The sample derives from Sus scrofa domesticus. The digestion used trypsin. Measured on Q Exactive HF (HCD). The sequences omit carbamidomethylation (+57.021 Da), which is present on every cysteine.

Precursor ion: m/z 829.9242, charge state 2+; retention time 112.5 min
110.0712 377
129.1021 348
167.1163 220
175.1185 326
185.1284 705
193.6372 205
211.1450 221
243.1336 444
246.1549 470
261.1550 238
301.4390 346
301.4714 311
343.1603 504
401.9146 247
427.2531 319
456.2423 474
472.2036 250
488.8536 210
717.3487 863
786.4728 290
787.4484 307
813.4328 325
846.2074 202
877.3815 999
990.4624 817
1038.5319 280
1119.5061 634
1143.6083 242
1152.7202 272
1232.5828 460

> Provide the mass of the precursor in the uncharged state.
1657.834 Da, where the mass equals 2 times (m/z − 1.00728).

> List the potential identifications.
LALELEICPASTDAR, 99%

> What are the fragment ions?
175.1185: y1; 246.1549: y2; 717.3487: y7; 877.3815: y8; 990.4624: y9; 1119.5061: y10; 1232.5828: y11; 185.1284: b2; 427.2531: b4; 167.1163: b2-H2O; 243.1336: internal LE; 472.2036: internal PASTD